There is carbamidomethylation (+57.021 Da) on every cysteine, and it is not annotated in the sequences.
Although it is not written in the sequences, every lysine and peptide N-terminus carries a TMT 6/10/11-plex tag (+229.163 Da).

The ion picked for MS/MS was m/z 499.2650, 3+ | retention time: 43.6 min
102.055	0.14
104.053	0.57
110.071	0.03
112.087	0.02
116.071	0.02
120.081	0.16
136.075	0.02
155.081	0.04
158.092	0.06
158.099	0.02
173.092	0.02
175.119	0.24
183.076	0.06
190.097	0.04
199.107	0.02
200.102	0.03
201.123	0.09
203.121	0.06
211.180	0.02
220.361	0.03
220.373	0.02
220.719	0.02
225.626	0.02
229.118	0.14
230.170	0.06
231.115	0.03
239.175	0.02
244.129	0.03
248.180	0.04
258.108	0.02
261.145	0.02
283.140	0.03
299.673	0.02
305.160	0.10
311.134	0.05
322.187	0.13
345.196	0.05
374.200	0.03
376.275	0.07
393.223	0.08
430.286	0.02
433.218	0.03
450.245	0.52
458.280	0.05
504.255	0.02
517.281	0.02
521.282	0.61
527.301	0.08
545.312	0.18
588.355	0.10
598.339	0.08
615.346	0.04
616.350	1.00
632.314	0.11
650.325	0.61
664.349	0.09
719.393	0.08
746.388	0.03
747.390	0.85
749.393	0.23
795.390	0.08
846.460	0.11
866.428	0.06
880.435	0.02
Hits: {"DLSAMVEAGAFR": "99%"}
Modifications: only the fixed ones
Chemical formula: C62[13C]4H107N16[15N]O20S
Error: +1.9 ppm
Share of listed intensity explained: 87%
Backbone bonds with an ion: 11 of 11
Measured neutral mass: 1494.773 Da
Order taken from the database: none
Explained peaks: 102.055 (Imm-E), 104.053 (Imm-M), 112.087 (Imm-R-17), 120.081 (Imm-F), 158.092 (y1-17), 175.119 (y1), 200.102 (int. AGA), 201.123 (int. LS), 203.121 (int. MV-28), 225.626 (y4^2), 229.118 (int. VE), 230.170 (tag ion), 231.115 (int. MV), 258.108 (int. EAG), 261.145 (y5^2), 305.160 (y2-17), 322.187 (y2), 345.196 (b1), 393.223 (y3), 430.286 (a2), 433.218 (y4-17), 450.245 (y4), 458.280 (b2), 504.255 (y5-17), 521.282 (y5), 527.301 (b3-18), 545.312 (b3), 588.355 (a4), 598.339 (b4-18), 616.350 (b4), 632.314 (y6-18), 650.325 (y6), 719.393 (a5), 747.390 (b5), 749.393 (y7), 846.460 (b6), 880.435 (y8)

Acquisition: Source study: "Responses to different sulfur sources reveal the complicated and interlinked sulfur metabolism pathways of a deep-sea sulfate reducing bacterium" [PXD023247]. Sampled organism(s): Oceanidesulfovibrio marinus. Experimental condition: run type: fraction series; strain: CS1; material: cells. Enzymatic digestion was performed using trypsin. Acquired on Q Exactive Plus with HCD.